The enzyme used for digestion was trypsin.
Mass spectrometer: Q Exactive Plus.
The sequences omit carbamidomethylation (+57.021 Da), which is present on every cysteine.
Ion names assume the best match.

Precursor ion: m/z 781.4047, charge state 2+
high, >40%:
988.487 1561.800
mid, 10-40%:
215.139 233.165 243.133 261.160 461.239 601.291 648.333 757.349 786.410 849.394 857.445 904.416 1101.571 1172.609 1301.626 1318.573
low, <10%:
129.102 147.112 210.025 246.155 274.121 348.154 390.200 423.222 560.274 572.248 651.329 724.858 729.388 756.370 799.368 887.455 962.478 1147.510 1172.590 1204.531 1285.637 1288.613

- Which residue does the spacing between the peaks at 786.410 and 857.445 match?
  Observed 71.035, residue mass 71.037, matched to alanine (A).

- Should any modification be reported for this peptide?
  None.

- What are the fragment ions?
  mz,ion
246.155,y2
601.291,y5
729.388,y6
786.410,y7
857.445,y8
988.487,y9
1101.571,y10
1172.609,y11
651.329,y12^2
724.858,y13^2
261.160,b2
390.200,b3
461.239,b4
233.165,a2
1561.800,precursor
348.154,int. FEA

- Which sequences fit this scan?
  1. IFEAIMAGKPEEAR 99%

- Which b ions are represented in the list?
  b2, b3 and b4.

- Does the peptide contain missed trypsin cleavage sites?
  No missed cleavages.

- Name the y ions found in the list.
  y2, y5, y6, y7, y8, y9, y10, y11, y12 and y13.